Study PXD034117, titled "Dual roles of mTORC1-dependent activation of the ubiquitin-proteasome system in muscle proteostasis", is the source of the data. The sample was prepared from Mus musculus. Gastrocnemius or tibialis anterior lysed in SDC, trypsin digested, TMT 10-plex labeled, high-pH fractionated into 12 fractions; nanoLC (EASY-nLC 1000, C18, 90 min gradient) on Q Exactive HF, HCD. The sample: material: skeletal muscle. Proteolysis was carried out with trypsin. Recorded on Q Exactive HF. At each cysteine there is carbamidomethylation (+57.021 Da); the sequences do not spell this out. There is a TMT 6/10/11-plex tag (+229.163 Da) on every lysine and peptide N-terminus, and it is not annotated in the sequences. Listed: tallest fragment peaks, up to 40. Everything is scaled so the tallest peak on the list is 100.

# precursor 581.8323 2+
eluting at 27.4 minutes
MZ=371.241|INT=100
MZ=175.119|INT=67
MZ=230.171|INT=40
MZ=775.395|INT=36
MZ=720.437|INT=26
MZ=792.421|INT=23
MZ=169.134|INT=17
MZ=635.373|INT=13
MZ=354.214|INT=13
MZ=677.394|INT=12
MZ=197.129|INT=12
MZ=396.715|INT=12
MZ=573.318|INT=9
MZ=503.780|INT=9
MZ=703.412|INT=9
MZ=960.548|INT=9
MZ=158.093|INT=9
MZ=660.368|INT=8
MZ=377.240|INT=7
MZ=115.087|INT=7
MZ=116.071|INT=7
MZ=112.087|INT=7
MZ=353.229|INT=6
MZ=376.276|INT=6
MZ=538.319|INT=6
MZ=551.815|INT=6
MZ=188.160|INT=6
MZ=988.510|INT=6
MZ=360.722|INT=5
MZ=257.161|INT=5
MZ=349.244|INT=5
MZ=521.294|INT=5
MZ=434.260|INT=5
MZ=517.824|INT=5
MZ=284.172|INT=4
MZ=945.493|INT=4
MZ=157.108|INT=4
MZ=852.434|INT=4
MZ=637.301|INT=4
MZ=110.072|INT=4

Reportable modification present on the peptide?
Negative.

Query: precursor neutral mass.
The m/z less the proton mass (1.00728), all multiplied by 2, is 1161.650 Da.

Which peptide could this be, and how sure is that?
* FGSRDPVR	99%

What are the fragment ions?
- y3, 371.241
- y1, 175.119
- tag ion, 230.171
- b5-NH3, 775.395
- b5, 792.421
- internal-PV-CO, 169.134
- y3-NH3, 354.214
- b4, 677.394
- internal-PV, 197.129
- b5++, 396.715
- prec-NH3++, 573.318
- y1-NH3, 158.093
- b4-NH3, 660.368
- b1, 377.240
- imm(R-NH3), 112.087
- y3-H2O, 353.229
- y2-NH3, 257.161
- a1, 349.244
- b3, 521.294
- b2, 434.260
- y1-H2O, 157.108

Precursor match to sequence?
theoretical_mz=581.8301; error=+3.7 ppm.

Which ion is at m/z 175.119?
mz=175.119; ion=y1; description=the last residue (R), charge 1+